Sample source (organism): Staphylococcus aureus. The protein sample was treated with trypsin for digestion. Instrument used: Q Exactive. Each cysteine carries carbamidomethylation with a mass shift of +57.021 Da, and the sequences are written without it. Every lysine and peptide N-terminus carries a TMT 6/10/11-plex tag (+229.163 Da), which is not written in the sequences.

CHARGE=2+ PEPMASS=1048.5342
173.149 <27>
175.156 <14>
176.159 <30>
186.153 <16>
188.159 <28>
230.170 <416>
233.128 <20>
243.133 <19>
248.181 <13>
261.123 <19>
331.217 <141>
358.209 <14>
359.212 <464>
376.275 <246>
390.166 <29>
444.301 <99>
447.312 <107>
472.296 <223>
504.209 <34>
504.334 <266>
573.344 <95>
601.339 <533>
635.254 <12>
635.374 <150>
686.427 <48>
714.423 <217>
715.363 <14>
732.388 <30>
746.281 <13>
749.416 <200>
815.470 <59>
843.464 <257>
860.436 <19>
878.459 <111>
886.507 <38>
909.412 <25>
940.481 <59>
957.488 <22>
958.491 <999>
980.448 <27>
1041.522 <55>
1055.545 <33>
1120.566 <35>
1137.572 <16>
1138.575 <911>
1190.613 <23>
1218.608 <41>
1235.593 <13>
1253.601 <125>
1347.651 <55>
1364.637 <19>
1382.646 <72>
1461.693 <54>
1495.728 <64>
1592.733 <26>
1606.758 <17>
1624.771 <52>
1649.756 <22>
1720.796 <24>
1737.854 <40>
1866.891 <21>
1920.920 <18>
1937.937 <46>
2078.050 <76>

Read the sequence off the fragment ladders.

In neutral form, the 2+ precursor at m/z 1048.5342 has a mass of 2095.054 Da.

Series: y; read from: C-terminus; start: water plus a proton (19.018):
y1 376.275: +357.257 = K(+229.16)
y2 447.312: +71.037 = A
y3 504.334: +57.022 = G
y4 635.374: +131.040 = M
y5 749.416: +114.042 = N
y6 878.459: +129.043 = E
y7 1041.522: +163.063 = Y
y8 1138.575: +97.053 = P
y9 1253.601: +115.026 = D
y10 1382.646: +129.045 = E
y11 1495.728: +113.082 = L/I
y12 1624.771: +129.043 = E
y13 1737.854: +113.083 = L/I
Interval from the last y ion to the full peptide (MH+): 358.21 = E with the terminal +229.16

b ladder, starting at 1.007 for a proton, read from the N-terminus:
b1 359.212: +358.205 = E with the terminal +229.16
b2 472.296: +113.084 = L/I
b3 601.339: +129.043 = E
b4 714.423: +113.084 = L/I
b5 843.464: +129.041 = E
b6 958.491: +115.027 = D
b7 1055.545: +97.054 = P
b8 1218.608: +163.063 = Y
b9 1347.651: +129.043 = E
b10 1461.693: +114.042 = N
b11 1592.733: +131.040 = M
b12 1649.756: +57.023 = G
b13 1720.796: +71.040 = A
End of the b ladder to MH+ - H2O: 357.25 = K(+229.16)

EIELEDPYENMGAK is the matched peptide, and its calculated mass is 2095.055 Da. The steps do not tell L from I, so the letters chosen there are not shown by the ladders.

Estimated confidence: confident
Interpreted peaks:
230.170 → intact tag
233.128 → PY-CO internal
243.133 → IE internal
261.123 → PY internal
331.217 → a1
359.212 → b1
376.275 → y1
390.166 → PYE internal
444.301 → a2
447.312 → y2
472.296 → b2
504.209 → PYEN internal
504.334 → y3
573.344 → a3
601.339 → b3
635.374 → y4
686.427 → a4
714.423 → b4
732.388 → y5-NH3
749.416 → y5
815.470 → a5
843.464 → b5
878.459 → y6
940.481 → b6-H2O
958.491 → b6
1041.522 → y7
1055.545 → b7
1120.566 → y8-H2O
1138.575 → y8
1190.613 → a8
1218.608 → b8
1235.593 → y9-H2O
1253.601 → y9
1347.651 → b9
1364.637 → y10-H2O
1382.646 → y10
1461.693 → b10
1495.728 → y11
1592.733 → b11
1606.758 → y12-H2O
1624.771 → y12
1649.756 → b12
1720.796 → b13
1737.854 → y13